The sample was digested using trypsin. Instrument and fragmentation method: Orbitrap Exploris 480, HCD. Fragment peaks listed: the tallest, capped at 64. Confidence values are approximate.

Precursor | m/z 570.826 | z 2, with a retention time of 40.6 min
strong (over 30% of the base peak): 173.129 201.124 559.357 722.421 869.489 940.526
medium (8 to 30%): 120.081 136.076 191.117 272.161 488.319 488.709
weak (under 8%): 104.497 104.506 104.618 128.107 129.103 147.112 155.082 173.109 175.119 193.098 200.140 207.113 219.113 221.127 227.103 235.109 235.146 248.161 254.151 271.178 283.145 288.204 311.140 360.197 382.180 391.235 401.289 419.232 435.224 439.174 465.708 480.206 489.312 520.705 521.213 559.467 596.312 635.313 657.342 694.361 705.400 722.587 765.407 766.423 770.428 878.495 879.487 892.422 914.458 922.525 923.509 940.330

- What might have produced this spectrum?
  SIAFYASLLR [near certain]

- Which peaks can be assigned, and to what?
  imm. F at 120.081 | imm. Y at 136.076 | a2 at 173.129 | y1 at 175.119 | int AF-CO at 191.117 | b2 at 201.124 | int YA-CO at 207.113 | int AF at 219.113 | int YA at 235.109 | b3-H2O at 254.151 | y2-NH3 at 271.178 | b3 at 272.161 | int FY-CO at 283.145 | y2 at 288.204 | int FY at 311.140 | a4 at 391.235 | y3 at 401.289 | b4 at 419.232 | int YASL at 435.224 | y4 at 488.319 | y5 at 559.357 | y6-NH3 at 705.400 | y6 at 722.421 | y7 at 869.489 | y8-H2O at 922.525 | y8-NH3 at 923.509 | y8 at 940.526

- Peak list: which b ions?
  b2, b3 and b4.